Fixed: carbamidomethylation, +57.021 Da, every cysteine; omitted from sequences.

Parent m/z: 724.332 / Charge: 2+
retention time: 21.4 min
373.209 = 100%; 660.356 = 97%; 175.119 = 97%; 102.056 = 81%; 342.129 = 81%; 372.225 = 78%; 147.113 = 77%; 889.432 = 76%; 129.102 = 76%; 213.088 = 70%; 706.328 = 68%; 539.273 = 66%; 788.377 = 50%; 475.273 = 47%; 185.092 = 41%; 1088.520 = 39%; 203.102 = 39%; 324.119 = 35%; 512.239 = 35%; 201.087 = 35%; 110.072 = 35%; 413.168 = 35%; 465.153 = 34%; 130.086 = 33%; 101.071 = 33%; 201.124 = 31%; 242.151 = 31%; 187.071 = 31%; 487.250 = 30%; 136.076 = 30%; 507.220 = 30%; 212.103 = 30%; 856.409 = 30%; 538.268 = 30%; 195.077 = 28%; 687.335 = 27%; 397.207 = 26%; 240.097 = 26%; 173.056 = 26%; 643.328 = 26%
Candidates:
* ETEAQTTAENPEK: very high
Modified residues: none
Elemental formula: C58H94N16O27
Theoretical neutral mass: 1446.6474 Da
Matched intensity: 45%
Bonds covered: 7 of 12
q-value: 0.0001
Protein match: ATP-dependent RNA helicase (mel-46, G5ED26)
Peak assignments: 101.07 = imm Q | 102.06 = a1 | 129.10 = y1-H2O | 130.09 = y1-NH3 | 147.11 = y1 | 203.10 = a2 | 213.09 = b2-H2O | 342.13 = b3-H2O | 373.21 = y3 | 413.17 = b4-H2O | 487.25 = y4 | 687.34 = y6 | 788.38 = y7 | 889.43 = y8 | 1088.52 = y10

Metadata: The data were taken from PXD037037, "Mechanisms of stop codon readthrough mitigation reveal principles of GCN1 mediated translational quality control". The study covers Caenorhabditis elegans and Homo sapiens. The protein sample was treated with trypsin for digestion. Instrument: Q Exactive HF; fragmentation: HCD.